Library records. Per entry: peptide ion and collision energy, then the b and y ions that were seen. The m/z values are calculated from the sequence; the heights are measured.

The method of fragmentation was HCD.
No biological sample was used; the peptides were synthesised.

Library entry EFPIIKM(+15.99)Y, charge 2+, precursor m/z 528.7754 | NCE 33
182.081 120 y1
277.118 120 b2
329.117 320 y2
374.171 20 b3
390.720 999 y6(2+)
457.212 450 y3
464.254 20 y7(2+)
570.296 529 y4
683.380 200 y5
780.432 460 y6

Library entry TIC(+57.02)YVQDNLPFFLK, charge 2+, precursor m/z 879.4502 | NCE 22
147.113 90 y1
215.139 110 b2
260.197 130 y2
375.170 250 b3
407.265 80 y3
538.233 140 b4
554.334 30 y4
637.301 140 b5
651.386 629 y5
764.471 70 y6
765.360 50 b6
772.384 999 y12(2+)
828.926 20 y13(2+)
878.513 100 y7
880.387 40 b7
993.540 270 y8
994.430 20 b8
1107.514 230 b9
1121.599 549 y9
1220.667 350 y10
1351.635 20 b11
1383.731 280 y11
1498.703 50 b12
1543.761 200 y12
1611.788 60 b13

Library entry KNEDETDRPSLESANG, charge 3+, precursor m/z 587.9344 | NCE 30
190.082 400 y2
243.145 30 b2
261.119 30 y3
348.151 10 y4
372.188 20 b3
487.215 60 b4
494.720 70 b8(2+)
543.247 10 b9(2+)
586.763 190 b10(2+)
616.257 30 b5
643.305 509 b11(2+)
707.826 999 b12(2+)
751.342 939 b13(2+)
786.860 709 b14(2+)
832.332 30 b7
843.882 40 b15(2+)
988.433 20 b8
1172.518 10 b10

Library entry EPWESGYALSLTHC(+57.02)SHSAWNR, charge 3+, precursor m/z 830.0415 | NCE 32
175.119 163 y1
227.103 82 b2
289.162 102 y2
385.688 20 y6(2+)
413.182 112 b3
475.241 143 y3
509.220 102 y8(2+)
542.225 41 b4
546.278 163 y4
577.749 326 y9(2+)
628.273 296 y10(2+)
633.310 316 y5
684.815 194 y11(2+)
728.331 560 y12(2+)
770.369 214 y6
784.873 377 y13(2+)
820.392 550 y14(2+)
857.401 367 y7
901.923 235 y15(2+)
930.434 632 y16(2+)
973.950 999 y17(2+)
1017.432 489 y8
1038.471 336 y18(2+)
1131.511 194 y19(2+)
1154.491 459 y9
1255.539 367 y10
1368.623 153 y11
1455.655 275 y12
1568.739 61 y13
1639.776 41 y14

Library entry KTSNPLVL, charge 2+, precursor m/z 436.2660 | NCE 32
132.102 310 y1
231.170 190 y2
264.642 70 b5(2+)
431.225 999 b4
528.278 360 b5
641.362 480 b6
740.430 150 b7

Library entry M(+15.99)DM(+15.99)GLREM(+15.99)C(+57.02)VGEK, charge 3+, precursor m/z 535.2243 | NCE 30
147.113 280 y1
263.070 180 b2
276.155 20 y2
333.177 200 y3
410.105 50 b3
432.245 60 y4
512.731 330 y8(2+)
569.273 150 y9(2+)
586.714 50 b9(2+)
592.276 90 y5
597.784 999 y10(2+)
671.302 470 y11(2+)
728.815 430 y12(2+)
865.354 20 b7
868.354 30 y7

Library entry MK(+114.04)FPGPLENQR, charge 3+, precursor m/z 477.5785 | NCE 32
175.119 170 y1
303.178 80 y2
330.177 20 y5(2+)
374.186 70 b2
378.704 250 y6(2+)
386.694 40 b6(2+)
407.214 20 y7(2+)
417.220 390 y3
455.741 80 y8(2+)
521.254 180 b3
546.263 999 y4
618.307 40 b4
659.347 719 y5
675.328 789 b5
756.400 260 y6
813.421 150 y7
885.465 30 b7
910.474 100 y8

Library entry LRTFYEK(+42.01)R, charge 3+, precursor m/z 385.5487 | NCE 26
173.116 10 y2(2+)
175.119 130 y1
270.192 80 b2
319.169 60 y4(2+)
345.224 500 y2
371.240 170 b3
474.267 999 y3
518.309 779 b4
521.277 80 y7(2+)
637.330 310 y4
681.372 160 b5

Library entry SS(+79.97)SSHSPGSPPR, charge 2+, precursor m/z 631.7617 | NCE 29
175.119 40 y1
272.172 20 y2
369.224 220 y3
417.714 160 y8(2+)
456.257 30 y4
461.230 140 y9(2+)
504.746 90 y10(2+)
513.278 50 y5
566.161 60 b5
610.331 999 y6
653.193 80 b6
697.363 539 y7
834.422 80 y8
894.299 20 b9
921.454 70 y9

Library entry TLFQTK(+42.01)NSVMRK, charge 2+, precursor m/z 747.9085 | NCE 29
147.113 30 y1
215.139 350 b2
303.214 50 y2
362.207 50 b3
434.254 50 y3
490.266 30 b4
503.279 70 y8(2+)
533.323 30 y4
567.308 140 y9(2+)
620.355 90 y5
640.843 999 y10(2+)
697.385 80 y11(2+)
734.398 240 y6
904.503 230 y7
1005.551 470 y8
1133.609 300 y9
1280.678 330 y10

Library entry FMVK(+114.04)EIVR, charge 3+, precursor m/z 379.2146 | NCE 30
175.119 360 y1
194.139 10 y3(2+)
274.187 480 y2
279.116 310 b2
378.185 30 b3
379.730 120 y5(2+)
387.271 529 y3
429.264 170 y6(2+)
516.314 999 y4
758.452 320 y5
857.520 40 y6

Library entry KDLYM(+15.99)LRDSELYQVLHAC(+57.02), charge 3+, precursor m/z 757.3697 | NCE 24
179.048 999 y1
244.129 88 b2
250.086 333 y2
357.213 53 b3
387.145 368 y3
500.229 175 y4
502.255 140 y8(2+)
520.277 35 b4
526.266 140 b8(2+)
599.297 140 y5
634.303 158 b10(2+)
667.312 53 b5
690.845 263 b11(2+)
727.356 175 y6
745.856 88 y12(2+)
772.377 175 b12(2+)
836.406 175 b13(2+)
875.916 53 y14(2+)
885.940 245 b14(2+)
890.419 140 y7
942.482 333 b15(2+)
957.448 158 y15(2+)
1003.503 88 y8
1011.012 298 b16(2+)
1013.990 263 y16(2+)
1046.530 175 b17(2+)
1071.503 614 y17(2+)
1219.578 70 y10

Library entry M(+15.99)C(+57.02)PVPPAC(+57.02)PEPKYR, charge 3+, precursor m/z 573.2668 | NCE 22
308.073 380 b2
395.216 50 y6(2+)
405.126 10 b3
475.232 20 y7(2+)
504.194 100 b4
559.277 20 y9(2+)
563.330 20 y4
607.803 999 y10(2+)
657.337 40 y11(2+)
705.864 799 y12(2+)
769.337 30 b7
785.879 20 y13(2+)
789.425 60 y6
929.368 10 b8
1214.599 20 y10

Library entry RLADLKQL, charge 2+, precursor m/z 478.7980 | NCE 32
132.102 40 y1
260.160 140 y2
341.230 50 b3
349.221 30 b6(2+)
388.255 40 y3
413.251 480 b7(2+)
456.257 979 b4
501.340 30 y4
569.341 549 b5
697.436 999 b6
825.494 20 b7